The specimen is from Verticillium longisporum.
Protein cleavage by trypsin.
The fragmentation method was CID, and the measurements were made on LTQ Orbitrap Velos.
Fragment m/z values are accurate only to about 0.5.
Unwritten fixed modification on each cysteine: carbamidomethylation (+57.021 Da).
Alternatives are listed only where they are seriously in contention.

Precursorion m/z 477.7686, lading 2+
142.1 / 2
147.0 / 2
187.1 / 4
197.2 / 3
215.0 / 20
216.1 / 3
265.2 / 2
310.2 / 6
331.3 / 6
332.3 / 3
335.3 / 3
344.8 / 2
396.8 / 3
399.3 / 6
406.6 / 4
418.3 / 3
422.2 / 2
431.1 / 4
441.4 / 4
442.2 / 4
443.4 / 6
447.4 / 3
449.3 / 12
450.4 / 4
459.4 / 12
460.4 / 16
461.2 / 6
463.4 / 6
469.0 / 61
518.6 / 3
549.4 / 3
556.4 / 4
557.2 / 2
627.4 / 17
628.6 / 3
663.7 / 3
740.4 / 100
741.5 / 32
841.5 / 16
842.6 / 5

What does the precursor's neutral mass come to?
953.523 Da, the result of (m/z minus 1.00728) times 2.

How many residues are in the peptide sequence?
Residues: 8.

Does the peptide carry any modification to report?
None.

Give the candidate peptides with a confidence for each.
  ITLADFFK (99%)

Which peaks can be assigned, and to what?
mz,ion
740.4,y_6
469.0,precursor-H2O²⁺
741.5,y_6 13C
215.0,b_2
627.4,y_5
841.5,y_7
310.2,b_3-H2O
399.3,b_4
842.6,y_7 13C
441.4,y_3
556.4,y_4
197.2,b_2-H2O
628.6,y_5 13C
147.0,y_1

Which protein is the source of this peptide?
LysM domain-containing protein (BN1723_012193, A0A0G4LFS4), residues 168 to 175; number of other genes with the same peptide: 4.